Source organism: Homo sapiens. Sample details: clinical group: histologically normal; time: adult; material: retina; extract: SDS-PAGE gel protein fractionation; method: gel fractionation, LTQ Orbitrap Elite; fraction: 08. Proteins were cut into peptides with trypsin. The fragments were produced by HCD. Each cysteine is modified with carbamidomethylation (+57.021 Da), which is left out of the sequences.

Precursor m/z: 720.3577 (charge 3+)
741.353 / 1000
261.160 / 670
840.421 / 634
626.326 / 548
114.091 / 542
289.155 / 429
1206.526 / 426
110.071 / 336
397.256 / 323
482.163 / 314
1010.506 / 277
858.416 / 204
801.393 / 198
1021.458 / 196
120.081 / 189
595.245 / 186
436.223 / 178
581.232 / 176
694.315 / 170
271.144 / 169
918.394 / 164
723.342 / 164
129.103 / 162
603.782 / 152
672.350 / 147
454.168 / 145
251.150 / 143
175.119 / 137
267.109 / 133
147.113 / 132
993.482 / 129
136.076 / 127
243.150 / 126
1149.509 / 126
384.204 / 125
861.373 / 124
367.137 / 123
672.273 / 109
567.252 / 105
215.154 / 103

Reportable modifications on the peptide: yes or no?
Yes. Mods: acetylation on the N-terminus.

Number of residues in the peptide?
Residues: 19.

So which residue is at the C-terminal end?
K, lysine.

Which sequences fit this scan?
[+42.0106]-VFFVHEGYQGLVDGGDHIK - 0.99

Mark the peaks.
110.071 H immonium
114.091 a1
120.081 F immonium
129.103 y1-H2O
136.076 Y immonium
147.113 y1
251.150 internal HI
261.160 a2
267.109 internal HE
271.144 b2-H2O
289.155 b2
367.137 internal GGDH
384.204 internal FVH
397.256 y3
436.223 b3
603.782 b10^2
626.326 y6
672.350 b5
723.342 y7-H2O
741.353 y7
801.393 b6
840.421 y8
858.416 b7